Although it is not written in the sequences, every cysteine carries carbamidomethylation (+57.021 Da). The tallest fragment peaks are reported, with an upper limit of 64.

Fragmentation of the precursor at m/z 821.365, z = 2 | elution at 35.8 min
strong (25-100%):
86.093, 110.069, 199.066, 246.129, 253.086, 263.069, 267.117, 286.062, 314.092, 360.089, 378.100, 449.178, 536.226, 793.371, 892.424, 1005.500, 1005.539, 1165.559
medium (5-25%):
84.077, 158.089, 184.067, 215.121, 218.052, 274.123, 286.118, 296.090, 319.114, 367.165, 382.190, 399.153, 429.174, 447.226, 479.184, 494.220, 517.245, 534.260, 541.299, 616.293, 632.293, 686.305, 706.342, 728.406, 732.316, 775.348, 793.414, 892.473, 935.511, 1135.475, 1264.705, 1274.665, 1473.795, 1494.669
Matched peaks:
m/z 158.089: y1-NH3
m/z 215.121: y2-NH3
m/z 246.129: internal-CL-CO
m/z 263.069: b2
m/z 274.123: internal-CL
m/z 360.089: b3-H2O
m/z 378.100: b3
m/z 479.184: y4
m/z 536.226: y5
m/z 632.293: y6-NH3
m/z 706.342: y7
m/z 775.348: y8-H2O
m/z 793.371: y8
m/z 892.424: y9
m/z 1005.500: y10
m/z 1165.559: y11
m/z 1494.669: y14
Peptide call: M[Oxidation]DDVCLVSGIGCSGR (confidence 99%)
Formula: C63H108N20O25S3; Explained intensity: 47%; Backbone bonds with an ion: 10 of 14; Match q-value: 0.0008; Stretches of unproven order: G9-I10, C12-R15

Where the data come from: The digest was prepared with trypsin.